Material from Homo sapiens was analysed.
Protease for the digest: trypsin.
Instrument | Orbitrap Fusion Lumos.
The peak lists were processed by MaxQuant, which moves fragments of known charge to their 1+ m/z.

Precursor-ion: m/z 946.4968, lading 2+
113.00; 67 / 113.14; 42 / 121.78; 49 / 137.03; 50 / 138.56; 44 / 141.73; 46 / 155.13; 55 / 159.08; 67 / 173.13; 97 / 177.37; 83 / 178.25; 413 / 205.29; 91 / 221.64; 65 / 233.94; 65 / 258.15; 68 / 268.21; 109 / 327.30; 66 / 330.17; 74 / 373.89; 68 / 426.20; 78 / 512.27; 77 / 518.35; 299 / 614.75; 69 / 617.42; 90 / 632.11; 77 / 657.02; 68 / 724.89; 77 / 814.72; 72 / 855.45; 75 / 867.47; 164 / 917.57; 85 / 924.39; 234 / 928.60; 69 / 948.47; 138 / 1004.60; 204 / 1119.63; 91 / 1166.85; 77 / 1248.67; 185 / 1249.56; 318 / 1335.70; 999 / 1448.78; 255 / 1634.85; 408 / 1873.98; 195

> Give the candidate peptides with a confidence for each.
1) SAVGELSEDSSNVVHLIK[Label:13C(6)15N(2)]	high, 99%

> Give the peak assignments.
- y1, 155.13
- b2, 159.08
- b3, 258.15
- y2, 268.21
- int(ELS), 330.17
- b5-H2O, 426.20
- y4, 518.35
- y5, 617.42
- y13^2+, 724.89
- y16^2+, 867.47
- y8, 917.57
- y9, 1004.60
- y10, 1119.63
- y11, 1248.67
- y12, 1335.70
- y13, 1448.78
- y15, 1634.85

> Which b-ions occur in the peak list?
b2 and b3.

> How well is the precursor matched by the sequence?
The calculated value is m/z 946.4962, and the resulting error is +0.6 ppm.

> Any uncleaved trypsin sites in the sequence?
The peptide contains none.

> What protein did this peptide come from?
Integrin beta-2 (ITGB2, P05107), residues 340 to 357.